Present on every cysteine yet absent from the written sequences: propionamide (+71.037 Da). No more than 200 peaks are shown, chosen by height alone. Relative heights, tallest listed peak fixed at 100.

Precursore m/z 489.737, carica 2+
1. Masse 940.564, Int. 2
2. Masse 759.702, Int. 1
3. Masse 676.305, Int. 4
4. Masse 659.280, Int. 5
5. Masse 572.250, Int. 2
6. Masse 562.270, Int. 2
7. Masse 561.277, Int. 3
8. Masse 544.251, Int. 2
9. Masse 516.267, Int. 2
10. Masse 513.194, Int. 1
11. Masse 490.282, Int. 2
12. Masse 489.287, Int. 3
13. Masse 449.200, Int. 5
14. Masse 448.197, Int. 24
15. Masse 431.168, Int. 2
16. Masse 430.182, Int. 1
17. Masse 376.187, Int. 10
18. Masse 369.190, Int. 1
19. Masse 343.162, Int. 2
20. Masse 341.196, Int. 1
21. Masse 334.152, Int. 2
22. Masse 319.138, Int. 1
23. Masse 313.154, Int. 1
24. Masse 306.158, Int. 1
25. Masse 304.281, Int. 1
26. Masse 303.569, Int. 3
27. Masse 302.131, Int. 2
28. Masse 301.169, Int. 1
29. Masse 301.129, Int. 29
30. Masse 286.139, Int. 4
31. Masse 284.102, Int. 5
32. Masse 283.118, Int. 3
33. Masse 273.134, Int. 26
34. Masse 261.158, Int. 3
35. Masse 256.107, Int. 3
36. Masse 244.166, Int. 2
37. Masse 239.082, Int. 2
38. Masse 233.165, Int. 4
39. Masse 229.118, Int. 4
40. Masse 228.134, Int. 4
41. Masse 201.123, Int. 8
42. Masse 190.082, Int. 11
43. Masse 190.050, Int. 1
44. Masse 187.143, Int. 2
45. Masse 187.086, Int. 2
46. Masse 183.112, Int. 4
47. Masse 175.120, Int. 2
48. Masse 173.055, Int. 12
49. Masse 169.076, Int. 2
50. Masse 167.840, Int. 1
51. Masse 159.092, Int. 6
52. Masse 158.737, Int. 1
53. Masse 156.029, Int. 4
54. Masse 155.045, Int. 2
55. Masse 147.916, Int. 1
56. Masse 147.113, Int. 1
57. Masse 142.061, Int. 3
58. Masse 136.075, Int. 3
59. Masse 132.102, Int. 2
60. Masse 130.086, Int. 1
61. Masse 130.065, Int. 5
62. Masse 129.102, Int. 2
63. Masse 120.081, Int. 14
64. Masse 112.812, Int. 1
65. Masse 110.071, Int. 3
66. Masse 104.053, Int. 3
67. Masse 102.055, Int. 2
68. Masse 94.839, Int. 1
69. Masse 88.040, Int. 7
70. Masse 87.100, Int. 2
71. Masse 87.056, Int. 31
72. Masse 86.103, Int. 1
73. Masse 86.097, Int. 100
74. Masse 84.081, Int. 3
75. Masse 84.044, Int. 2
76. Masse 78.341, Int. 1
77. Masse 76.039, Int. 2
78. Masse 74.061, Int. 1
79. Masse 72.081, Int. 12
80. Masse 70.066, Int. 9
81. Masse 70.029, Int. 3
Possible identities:
#1 NWFLDLNG, probability 99%
Modified residues: none
Molecular formula: C46H63N11O13
Matched intensity: 74%
Cleavages seen: 6 of 7
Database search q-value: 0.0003
Species: Bos taurus
Order not fixed by the main ion series: N1-W2
Ion assignments: 76.039 (y(1)); 86.097 (L/I immonium); 87.056 (a(1)); 87.100 (L/I immonium 13C); 88.040 (D immonium); 120.081 (F immonium); 159.092 (W immonium); 173.055 (y(2)-NH3); 190.082 (y(2)); 201.123 (int(LD-CO)); 228.134 (int(LN)); 229.118 (int(LD)); 233.165 (int(FL-CO)); 261.158 (int(FL)); 273.134 (a(2)); 283.118 (b(2)-H2O); 284.102 (b(2)-NH3); 286.139 (y(3)-NH3); 301.129 (b(2)); 302.131 (b(2) 13C); 306.158 (int(WF-CO)); 334.152 (int(WF)); 343.162 (int(DLN)); 376.187 (int(FLD)); 430.182 (b(3)-H2O); 431.168 (b(3)-NH3); 448.197 (b(3)); 449.200 (b(3) 13C); 544.251 (b(4)-NH3); 561.277 (b(4)); 659.280 (b(5)-NH3); 676.305 (b(5))

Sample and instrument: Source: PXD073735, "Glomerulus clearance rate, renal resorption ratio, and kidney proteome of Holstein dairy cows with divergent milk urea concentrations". Biological source: Bos taurus. The sample: strain: German Holstein; material: kidney cortex and medulla; medium: total mixed ration, 15% crude protein. The peptides come from proteins digested with trypsin. Mass spectrometer: Q Exactive HF.